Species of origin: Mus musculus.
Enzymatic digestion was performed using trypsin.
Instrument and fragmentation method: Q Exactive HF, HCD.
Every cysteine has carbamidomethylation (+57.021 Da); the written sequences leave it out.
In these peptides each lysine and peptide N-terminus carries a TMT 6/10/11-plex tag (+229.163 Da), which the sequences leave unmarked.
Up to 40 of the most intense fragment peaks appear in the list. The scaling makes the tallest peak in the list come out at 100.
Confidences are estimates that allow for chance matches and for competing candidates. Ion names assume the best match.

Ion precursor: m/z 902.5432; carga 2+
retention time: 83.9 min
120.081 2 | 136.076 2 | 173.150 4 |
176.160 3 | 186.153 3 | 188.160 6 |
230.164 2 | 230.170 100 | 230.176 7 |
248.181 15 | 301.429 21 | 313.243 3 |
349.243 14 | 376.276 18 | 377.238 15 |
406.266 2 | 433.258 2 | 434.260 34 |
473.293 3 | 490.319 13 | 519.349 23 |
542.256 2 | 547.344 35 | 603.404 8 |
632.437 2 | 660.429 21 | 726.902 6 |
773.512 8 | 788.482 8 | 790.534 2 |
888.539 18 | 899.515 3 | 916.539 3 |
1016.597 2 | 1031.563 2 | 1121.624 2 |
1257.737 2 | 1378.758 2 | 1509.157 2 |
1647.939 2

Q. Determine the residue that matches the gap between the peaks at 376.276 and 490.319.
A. The gap comes to 114.043. The residue that fits is asparagine (N), residue mass 114.043.

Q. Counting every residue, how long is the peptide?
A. Peptide length = 12 residues.

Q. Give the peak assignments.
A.
m/z 376.276: y1+
m/z 490.319: y2+
m/z 603.404: y3+
m/z 788.482: y5+
m/z 916.539: y6+
m/z 1031.563: y7+
m/z 1257.737: y9+
m/z 377.238: b1+
m/z 434.260: b2+
m/z 547.344: b3+
m/z 660.429: b4+
m/z 773.512: b5+
m/z 888.539: b6+
m/z 1016.597: b7+
m/z 473.293: y2-NH3+
m/z 899.515: y6-NH3+
m/z 349.243: a1+
m/z 406.266: a2+
m/z 519.349: a3+
m/z 632.437: a4+
m/z 120.081: F immonium
m/z 230.170: tag ion

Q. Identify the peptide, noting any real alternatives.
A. FGILLDQGQLNK
Match confidence: secure